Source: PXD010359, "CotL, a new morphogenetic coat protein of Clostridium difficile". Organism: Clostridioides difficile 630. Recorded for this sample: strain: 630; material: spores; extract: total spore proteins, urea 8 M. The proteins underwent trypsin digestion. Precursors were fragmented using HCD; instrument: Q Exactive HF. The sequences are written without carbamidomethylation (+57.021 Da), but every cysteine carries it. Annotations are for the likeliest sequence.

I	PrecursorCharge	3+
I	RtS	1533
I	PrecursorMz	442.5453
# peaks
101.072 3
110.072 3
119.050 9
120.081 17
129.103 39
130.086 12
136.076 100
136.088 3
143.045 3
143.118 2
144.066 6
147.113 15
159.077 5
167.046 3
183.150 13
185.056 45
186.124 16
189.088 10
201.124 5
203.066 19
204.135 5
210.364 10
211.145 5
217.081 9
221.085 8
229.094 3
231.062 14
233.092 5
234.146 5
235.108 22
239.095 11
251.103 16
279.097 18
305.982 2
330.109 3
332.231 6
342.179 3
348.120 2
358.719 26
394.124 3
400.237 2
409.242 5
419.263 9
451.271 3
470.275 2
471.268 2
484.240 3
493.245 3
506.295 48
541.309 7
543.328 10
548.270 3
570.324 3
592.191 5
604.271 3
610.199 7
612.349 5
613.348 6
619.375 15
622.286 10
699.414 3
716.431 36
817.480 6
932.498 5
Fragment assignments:
136.076,imm Y
506.295,y5
129.103,y1-18
716.431,y7
358.719,y7^2
203.066,a2
279.097,internal DY
186.124,internal GK
251.103,internal DY-28
619.375,y6
147.113,y1
231.062,b2
183.150,internal PI-28
130.086,y1-17
189.088,internal DT-28
217.081,internal DT
419.263,y4
610.199,b5
817.480,y8
332.231,y3
409.242,y8^2
592.191,b5-18
201.124,internal IS
211.145,internal PI
932.498,y9
394.124,b3
570.324,internal PISSGK
699.414,y7-17
400.237,y8-18^2
What it could be:
1. DDYDTPISSGKK [0.98]
Formula: C56H88N14O23
Calculated monoisotopic mass: 1324.6147 Da
Mass error: -0.5 ppm
Explained intensity: 67%
Bond coverage: 9 of 11
Protein: Glutamate synthase (aspB1, Q18C58)
Species: Clostridioides difficile
Order not shown by the fragments: G10-K11